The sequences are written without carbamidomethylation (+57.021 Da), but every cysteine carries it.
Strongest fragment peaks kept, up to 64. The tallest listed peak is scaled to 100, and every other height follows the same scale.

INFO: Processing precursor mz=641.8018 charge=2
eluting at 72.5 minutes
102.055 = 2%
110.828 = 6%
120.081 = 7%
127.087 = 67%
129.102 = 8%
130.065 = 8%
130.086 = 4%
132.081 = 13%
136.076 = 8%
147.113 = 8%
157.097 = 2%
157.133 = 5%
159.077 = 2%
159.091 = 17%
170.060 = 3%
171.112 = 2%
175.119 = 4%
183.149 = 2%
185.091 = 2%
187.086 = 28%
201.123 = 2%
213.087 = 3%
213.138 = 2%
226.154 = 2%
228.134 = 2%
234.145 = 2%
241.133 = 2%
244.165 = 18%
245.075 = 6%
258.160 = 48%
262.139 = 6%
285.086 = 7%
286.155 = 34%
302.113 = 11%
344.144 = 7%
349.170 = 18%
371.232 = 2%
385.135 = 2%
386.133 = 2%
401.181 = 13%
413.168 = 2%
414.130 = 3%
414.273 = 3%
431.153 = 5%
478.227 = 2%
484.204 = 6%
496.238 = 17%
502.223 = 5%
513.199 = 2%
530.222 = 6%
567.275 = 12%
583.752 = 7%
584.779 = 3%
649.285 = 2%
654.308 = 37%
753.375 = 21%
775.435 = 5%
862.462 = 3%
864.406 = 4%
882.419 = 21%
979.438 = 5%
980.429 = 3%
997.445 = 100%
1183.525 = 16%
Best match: VWDEVSAFSDK
ID confidence: near certain, 99%
Could also be: none in contention
Modified residues: none
Share of listed intensity explained: 66%
Cleavages seen: 10 of 10
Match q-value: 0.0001
Neutral mass: 1281.589 Da
Residues the ladder does not order: none
Identified fragments: 147.113 = y1; 262.139 = y2; 349.170 = y3; 496.238 = y4; 567.275 = y5; 654.308 = y6; 753.375 = y7; 882.419 = y8; 997.445 = y9; 1183.525 = y10; 286.155 = b2; 401.181 = b3; 530.222 = b4; 129.102 = y1-H2O; 130.086 = y1-NH3; 478.227 = y4-H2O; 864.406 = y8-H2O; 979.438 = y9-H2O; 583.752 = y10-NH3(2+); 258.160 = a2; 159.077 = internal SA; 245.075 = internal DE; 302.113 = internal WD; 344.144 = internal DEV; 431.153 = internal WDE; 102.055 = Imm-E; 120.081 = Imm-F; 159.091 = Imm-W

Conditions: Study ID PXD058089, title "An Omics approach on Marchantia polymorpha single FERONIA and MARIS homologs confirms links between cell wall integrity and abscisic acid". The sample derives from Marchantia polymorpha. Experimental condition: run type: fraction series; material: thallus with rhizoids; pooled conditions: Tak-1, Tak-2, Mpfer-1, Mpmri-1; extract: strong cation exchange fractionation; fraction: SCX fraction 5. For digestion, trypsin was used. Acquisition details: instrument Q Exactive Plus, fragmentation HCD.